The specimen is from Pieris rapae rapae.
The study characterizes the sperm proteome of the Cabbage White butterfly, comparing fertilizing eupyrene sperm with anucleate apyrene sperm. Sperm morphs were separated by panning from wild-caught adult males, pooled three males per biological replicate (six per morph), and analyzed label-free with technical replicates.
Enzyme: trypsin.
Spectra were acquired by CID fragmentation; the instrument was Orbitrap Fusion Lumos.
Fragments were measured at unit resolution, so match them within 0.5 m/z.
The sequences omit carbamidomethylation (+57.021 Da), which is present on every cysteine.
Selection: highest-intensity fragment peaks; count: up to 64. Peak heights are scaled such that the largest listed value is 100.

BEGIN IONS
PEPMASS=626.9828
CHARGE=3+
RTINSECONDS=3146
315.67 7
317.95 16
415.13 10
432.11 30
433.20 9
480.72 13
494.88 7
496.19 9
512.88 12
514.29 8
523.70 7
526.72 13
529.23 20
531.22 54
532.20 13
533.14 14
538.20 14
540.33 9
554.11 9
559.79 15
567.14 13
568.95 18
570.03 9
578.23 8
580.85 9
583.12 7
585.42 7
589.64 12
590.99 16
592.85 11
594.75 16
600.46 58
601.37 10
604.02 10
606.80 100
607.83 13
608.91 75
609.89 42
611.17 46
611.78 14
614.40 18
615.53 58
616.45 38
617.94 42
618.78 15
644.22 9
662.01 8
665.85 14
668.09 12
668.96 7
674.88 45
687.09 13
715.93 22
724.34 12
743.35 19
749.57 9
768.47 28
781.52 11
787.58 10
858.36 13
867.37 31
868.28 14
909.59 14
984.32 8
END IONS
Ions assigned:
y12^2	608.91
y5	531.22
b13^2	674.88
b17^2	867.37
y4	432.11
y7	743.35
b11^2	568.95
y3	317.95
b11-18^2	559.79
b5	533.14
y10^2	538.20
y9^2	480.72
y5 iso1	532.20
b14^2	724.34
b15^2	781.52
y4-17	415.13
b6-18	644.22
y4 iso1	433.20
y6^2	315.67
Suggested sequence: FKGTVEAADGCLVVNGNK (very high)
Modified residues: only the fixed ones | Elemental formula: C80H131N23O27S | Precursor error: -2.1 ppm | Intensity explained: 33% | Backbone bonds with an ion: 10 of 17 | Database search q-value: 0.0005 | Observed mass: 1877.927 Da